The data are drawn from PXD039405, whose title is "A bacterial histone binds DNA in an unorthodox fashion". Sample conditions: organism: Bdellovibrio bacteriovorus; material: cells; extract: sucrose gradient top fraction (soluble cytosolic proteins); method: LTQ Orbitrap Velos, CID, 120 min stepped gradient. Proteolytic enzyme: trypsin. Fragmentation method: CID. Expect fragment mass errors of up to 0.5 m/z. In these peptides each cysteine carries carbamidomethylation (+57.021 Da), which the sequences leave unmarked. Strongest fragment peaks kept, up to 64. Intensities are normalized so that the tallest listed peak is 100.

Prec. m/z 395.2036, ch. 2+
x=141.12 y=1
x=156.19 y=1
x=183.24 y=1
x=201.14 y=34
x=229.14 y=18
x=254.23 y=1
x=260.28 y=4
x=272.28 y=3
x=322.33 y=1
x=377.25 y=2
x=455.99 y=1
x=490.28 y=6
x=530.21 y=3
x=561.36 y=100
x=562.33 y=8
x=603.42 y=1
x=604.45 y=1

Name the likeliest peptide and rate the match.
DIADDIK
Match confidence: 95%

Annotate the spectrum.
201.14 (a2), 229.14 (b2), 260.28 (y2), 490.28 (y4), 530.21 (b5), 561.36 (y5), 562.33 (y5 13C)

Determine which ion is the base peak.
The annotation at m/z 561.36 is y5, which stands for the last 5 residues (ADDIK), charge 1+.

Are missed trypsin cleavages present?
No missed cleavages.

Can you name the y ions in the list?
y2, y4 and y5.

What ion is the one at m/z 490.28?
m/z 490.28 is due to y4, that is, the last 4 residues (DDIK), charge 1+.